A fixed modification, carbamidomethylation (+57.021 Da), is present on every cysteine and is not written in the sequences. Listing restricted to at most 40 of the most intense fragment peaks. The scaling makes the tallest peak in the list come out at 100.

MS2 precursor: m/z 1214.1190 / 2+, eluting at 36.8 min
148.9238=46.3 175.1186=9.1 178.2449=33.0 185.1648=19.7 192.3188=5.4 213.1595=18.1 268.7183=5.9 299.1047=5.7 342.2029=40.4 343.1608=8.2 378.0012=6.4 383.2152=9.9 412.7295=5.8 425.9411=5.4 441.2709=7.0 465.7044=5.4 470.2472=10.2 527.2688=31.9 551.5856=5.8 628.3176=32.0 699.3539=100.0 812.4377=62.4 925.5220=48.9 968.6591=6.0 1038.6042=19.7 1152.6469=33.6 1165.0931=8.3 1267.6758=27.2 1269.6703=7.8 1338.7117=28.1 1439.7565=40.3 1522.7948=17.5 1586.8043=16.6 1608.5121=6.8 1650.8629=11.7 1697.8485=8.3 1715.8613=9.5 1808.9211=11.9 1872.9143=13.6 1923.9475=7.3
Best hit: VIEVNGTQM[Oxidation]TADNIIIATGSHAR, 0.99
Monoisotopic mass: 2426.2224 Da
Share of listed intensity explained: 78%
Bonds covered: 18 of 22
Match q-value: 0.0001
Measured neutral mass: 2426.223 Da
Marked peaks: [(175.1186, "y1"), (185.1648, "a2"), (213.1595, "b2"), (342.2029, "b3"), (343.1608, "int EVN"), (383.2152, "y3"), (441.2709, "b4"), (470.2472, "y4"), (527.2688, "y5"), (628.3176, "y6"), (699.3539, "y7"), (812.4377, "y8"), (925.5220, "y9"), (1038.6042, "y10"), (1152.6469, "y11"), (1267.6758, "y12"), (1338.7117, "y13"), (1439.7565, "y14"), (1522.7948, "y15-CH4SO"), (1586.8043, "y15"), (1650.8629, "y16-CH4SO"), (1808.9211, "y18-CH4SO"), (1872.9143, "y18")]

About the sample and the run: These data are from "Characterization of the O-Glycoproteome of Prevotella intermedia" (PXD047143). The sample comes from Prevotella intermedia ATCC 25611 = DSM 20706. Enzyme: trypsin. Spectra were acquired on Orbitrap Fusion Lumos.